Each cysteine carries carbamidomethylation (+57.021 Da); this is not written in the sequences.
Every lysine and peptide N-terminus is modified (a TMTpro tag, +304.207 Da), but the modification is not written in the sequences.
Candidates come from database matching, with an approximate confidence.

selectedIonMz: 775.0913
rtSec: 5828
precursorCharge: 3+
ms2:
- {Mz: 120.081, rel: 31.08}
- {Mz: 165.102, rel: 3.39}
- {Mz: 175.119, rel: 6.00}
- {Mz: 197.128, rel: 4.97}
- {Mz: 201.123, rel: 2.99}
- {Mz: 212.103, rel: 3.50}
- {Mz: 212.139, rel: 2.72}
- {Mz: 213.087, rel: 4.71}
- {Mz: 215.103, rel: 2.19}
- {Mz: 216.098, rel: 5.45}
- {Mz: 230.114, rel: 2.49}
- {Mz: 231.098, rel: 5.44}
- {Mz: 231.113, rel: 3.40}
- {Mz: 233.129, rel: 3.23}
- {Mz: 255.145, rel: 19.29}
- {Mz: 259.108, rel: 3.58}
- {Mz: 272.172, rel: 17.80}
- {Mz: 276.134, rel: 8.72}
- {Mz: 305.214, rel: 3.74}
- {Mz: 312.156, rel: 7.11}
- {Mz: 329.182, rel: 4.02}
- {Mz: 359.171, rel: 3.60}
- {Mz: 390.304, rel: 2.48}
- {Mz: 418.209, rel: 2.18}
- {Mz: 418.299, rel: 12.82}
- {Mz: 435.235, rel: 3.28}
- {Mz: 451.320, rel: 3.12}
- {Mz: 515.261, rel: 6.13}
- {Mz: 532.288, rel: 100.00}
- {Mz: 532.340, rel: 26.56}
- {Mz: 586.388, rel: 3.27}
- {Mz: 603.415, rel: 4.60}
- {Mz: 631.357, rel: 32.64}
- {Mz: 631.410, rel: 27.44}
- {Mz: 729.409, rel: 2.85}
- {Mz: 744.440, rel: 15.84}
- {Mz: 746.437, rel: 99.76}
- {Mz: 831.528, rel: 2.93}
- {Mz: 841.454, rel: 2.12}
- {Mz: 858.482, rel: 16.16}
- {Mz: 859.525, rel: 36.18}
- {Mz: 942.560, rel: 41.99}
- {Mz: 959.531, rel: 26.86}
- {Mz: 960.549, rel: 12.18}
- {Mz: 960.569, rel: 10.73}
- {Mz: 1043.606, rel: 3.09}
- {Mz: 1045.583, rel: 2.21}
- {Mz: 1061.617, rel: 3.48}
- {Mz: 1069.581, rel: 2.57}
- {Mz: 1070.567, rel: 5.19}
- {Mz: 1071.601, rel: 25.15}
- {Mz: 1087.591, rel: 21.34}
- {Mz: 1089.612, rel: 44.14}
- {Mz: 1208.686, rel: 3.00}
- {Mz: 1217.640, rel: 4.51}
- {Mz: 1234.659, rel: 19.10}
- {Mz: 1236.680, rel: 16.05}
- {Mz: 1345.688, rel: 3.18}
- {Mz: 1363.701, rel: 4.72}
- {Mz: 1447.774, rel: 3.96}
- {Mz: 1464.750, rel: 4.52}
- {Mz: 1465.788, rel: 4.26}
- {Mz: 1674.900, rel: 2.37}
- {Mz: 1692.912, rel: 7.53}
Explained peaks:
120.081 → immonium F
175.119 → y1
197.128 → internal VP
212.103 → internal QT-H2O
213.087 → internal TE-H2O
215.103 → internal VD
216.098 → internal TN
230.114 → internal QT
231.098 → internal TE
255.145 → y2-NH3
272.172 → y2
276.134 → internal FQ
305.214 → intact tag
329.182 → internal TNL
390.304 → a1
418.209 → y3-NH3
418.299 → b1
435.235 → y3
515.261 → y4-NH3
532.288 → y4
532.340 → b2
603.415 → a3
631.357 → y5
631.410 → b3
729.409 → b4-NH3
744.440 → y6
746.437 → b4
831.528 → a5
841.454 → y7-NH3
858.482 → y7
859.525 → b5
942.560 → b6-H2O
959.531 → y8
960.569 → b6
1061.617 → a7
1069.581 → y9-H2O
1070.567 → y9-NH3
1071.601 → b7-H2O
1087.591 → y9
1089.612 → b7
1208.686 → a8
1217.640 → y10-NH3
1234.659 → y10
1236.680 → b8
1345.688 → y11-H2O
1363.701 → y11
1447.774 → b10-H2O
1464.750 → y12
1465.788 → b10
1674.900 → b12-H2O
1692.912 → b12
Shortlist:
1) LNVDLTEFQTNLVPYPR | 99%
Modified residues: only the fixed ones | Precursor error: -1.0 ppm | Cleavages seen: 16 of 16 | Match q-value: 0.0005 | Observed mass: 2322.252 Da | Cleavage: one end was not made by the enzyme

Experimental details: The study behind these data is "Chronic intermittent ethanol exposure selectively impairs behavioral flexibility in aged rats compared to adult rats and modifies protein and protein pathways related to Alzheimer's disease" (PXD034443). Organism: Rattus norvegicus. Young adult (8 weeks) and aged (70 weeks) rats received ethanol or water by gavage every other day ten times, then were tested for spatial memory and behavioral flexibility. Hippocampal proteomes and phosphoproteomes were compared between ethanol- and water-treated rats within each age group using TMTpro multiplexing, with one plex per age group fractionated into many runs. Conditions of this sample: material: hippocampus; time: young adult (8 weeks old at start); tmt mix: ethanol gavage and water gavage rats; fraction: 10. Proteolysis: trypsin. The instrument was Q Exactive HF.